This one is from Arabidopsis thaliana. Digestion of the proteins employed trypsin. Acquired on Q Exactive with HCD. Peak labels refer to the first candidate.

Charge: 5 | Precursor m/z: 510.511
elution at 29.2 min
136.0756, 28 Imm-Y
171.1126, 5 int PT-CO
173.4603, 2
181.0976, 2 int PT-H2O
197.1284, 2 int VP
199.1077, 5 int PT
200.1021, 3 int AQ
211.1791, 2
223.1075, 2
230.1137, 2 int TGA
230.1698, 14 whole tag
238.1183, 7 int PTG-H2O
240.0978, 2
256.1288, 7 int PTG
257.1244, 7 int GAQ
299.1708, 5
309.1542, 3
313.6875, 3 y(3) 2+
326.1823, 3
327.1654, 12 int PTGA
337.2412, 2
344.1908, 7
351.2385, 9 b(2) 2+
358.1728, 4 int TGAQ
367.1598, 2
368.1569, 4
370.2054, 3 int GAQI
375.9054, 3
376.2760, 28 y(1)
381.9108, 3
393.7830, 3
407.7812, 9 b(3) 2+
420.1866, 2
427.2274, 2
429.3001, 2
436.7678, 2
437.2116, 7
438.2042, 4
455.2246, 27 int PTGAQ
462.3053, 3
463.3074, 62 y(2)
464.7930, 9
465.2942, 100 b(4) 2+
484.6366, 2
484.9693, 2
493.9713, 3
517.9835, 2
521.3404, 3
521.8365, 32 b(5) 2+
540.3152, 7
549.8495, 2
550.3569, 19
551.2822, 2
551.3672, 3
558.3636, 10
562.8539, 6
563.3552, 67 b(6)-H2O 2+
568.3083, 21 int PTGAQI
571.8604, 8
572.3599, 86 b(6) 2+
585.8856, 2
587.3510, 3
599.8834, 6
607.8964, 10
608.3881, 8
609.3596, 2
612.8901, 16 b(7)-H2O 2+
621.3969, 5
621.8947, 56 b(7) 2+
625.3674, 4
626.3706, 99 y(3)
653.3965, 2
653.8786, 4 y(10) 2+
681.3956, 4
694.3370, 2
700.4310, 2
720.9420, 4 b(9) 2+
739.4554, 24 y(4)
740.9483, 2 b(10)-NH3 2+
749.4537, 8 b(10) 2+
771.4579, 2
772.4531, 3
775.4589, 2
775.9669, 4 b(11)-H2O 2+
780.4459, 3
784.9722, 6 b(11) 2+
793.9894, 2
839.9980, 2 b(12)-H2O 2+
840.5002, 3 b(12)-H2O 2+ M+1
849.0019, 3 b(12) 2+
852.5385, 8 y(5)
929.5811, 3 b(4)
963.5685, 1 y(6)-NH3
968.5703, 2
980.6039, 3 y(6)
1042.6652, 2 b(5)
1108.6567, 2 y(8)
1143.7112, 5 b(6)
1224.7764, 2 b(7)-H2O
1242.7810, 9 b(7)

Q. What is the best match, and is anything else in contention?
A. [TMT6plex]-NK[TMT6plex]IDITVPTGAQIIYSK[TMT6plex] - 0.99